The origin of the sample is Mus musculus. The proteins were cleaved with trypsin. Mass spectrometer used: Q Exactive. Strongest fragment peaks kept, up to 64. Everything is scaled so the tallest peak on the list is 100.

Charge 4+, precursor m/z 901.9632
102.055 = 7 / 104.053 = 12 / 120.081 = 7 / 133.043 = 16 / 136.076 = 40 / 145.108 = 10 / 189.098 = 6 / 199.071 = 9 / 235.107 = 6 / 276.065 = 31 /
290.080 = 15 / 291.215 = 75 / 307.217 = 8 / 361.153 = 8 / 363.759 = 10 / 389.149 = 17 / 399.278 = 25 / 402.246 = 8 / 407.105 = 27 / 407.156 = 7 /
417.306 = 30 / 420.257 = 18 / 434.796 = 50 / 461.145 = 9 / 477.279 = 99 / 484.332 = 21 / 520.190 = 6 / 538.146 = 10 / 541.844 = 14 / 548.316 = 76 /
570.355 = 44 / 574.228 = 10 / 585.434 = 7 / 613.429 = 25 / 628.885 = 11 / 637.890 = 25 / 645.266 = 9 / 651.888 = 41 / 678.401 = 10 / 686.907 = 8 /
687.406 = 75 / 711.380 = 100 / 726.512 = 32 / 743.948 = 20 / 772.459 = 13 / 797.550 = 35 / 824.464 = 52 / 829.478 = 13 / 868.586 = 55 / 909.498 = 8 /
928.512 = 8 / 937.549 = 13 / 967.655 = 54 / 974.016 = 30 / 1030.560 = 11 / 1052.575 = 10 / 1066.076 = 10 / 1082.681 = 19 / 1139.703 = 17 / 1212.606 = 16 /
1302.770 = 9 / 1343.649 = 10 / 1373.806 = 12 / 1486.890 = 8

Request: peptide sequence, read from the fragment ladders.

Neutral precursor mass: 3603.824 Da, from m/z 901.9632 at charge 4+.

y series read C-terminus first; origin at water plus a proton (19.018):
y1 291.215: +272.197 = K(+144.10)
y2 420.257: +129.042 = E
y3 477.279: +57.022 = G
y4 548.316: +71.037 = A
y5 711.380: +163.064 = Y
y6 824.464: +113.084 = L/I
y7 937.549: +113.085 = L/I
y8 1052.575: +115.026 = D
y9 1212.606: +160.031 = C(+57.02)
y10 1343.649: +131.043 = M
Delta mass, final y ion to intact peptide (MH+): 2261.18 = a stretch that the mass alone does not identify

b series, reading in from the N-terminus, initial value a proton (1.007):
b1 417.306: +416.299 = K(+144.10) with the terminal +144.10
b3 613.429: +196.123 = a gap consistent with P + V
b4 726.512: +113.083 = L/I
b5 797.550: +71.038 = A
b6 868.586: +71.036 = A
b7 967.655: +99.069 = V
b8 1082.681: +115.026 = perhaps D
b9 1139.703: +57.022 = G
b10 1302.770: +163.067 = Y
b11 1373.806: +71.036 = A
b12 1486.890: +113.084 = L/I

Across the two ladders, b 1486.890 to the complement of y 1343.649: 775.30 = a stretch that the mass alone does not identify

The steps fix [iTRAQ4plex]-K[iTRAQ4plex](196.123 Da)LAAV(115.026 Da)GYAL(775.30 Da)MC[Carbamidomethyl]DLLYAGEK[iTRAQ4plex], where a mass stands for residues that they leave open. Read L as L or I.

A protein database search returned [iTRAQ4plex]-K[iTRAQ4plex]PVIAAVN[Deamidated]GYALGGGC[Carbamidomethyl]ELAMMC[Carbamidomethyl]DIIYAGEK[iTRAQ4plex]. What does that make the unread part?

196.123 = PV (calculated 196.121)
115.026 = N[Deamidated] (calculated 115.027)
775.30 = GGGC[Carbamidomethyl]ELAM (calculated 775.299)
Peptide mass: 3603.817 Da (calculated).

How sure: secure, 99%
Peaks accounted for: 291.215 [y1 +K[iTRAQ4plex]], 420.257 [y2 +E], 477.279 [y3 +G], 548.316 [y4 +A], 711.380 [y5 +Y], 824.464 [y6 +I], 937.549 [y7 +I], 1052.575 [y8 +D], 1212.606 [y9 +C[Carbamidomethyl]], 1343.649 [y10 +M], 417.306 [b1 +[iTRAQ4plex]-K[iTRAQ4plex]], 613.429 [b3 +PV], 307.217 [b3^2], 726.512 [b4 +I], 363.759 [b4^2], 797.550 [b5 +A], 399.278 [b5^2], 868.586 [b6 +A], 434.796 [b6^2], 967.655 [b7 +V], 484.332 [b7^2], 1082.681 [b8 +N[Deamidated]], 541.844 [b8^2], 1139.703 [b9 +G], 570.355 [b9^2], 1302.770 [b10 +Y], 651.888 [b10^2], 1373.806 [b11 +A], 687.406 [b11^2], 1486.890 [b12 +L], 743.948 [b12^2], 772.459 [b13^2 +G], 829.478 [b15^2 +GG], 909.498 [b16^2 +C[Carbamidomethyl]], 974.016 [b17^2 +E], 1030.560 [b18^2 +L], 1066.076 [b19^2 +A], 402.246 [y2-H2O], 678.401 [b11-H2O^2], 585.434 [a3], 235.107 [internal YA], 276.065 [internal C[Carbamidomethyl]D], 290.080 [internal C[Carbamidomethyl]E], 389.149 [internal C[Carbamidomethyl]DI], 407.105 [internal MC[Carbamidomethyl]D], 407.156 [internal N[Deamidated]GYA], 520.190 [internal MC[Carbamidomethyl]DI], 538.146 [internal MMC[Carbamidomethyl]D], 102.055 [imm E], 104.053 [imm M], 133.043 [imm C(cam)], 136.076 [imm Y], 145.108 [cleaved tag]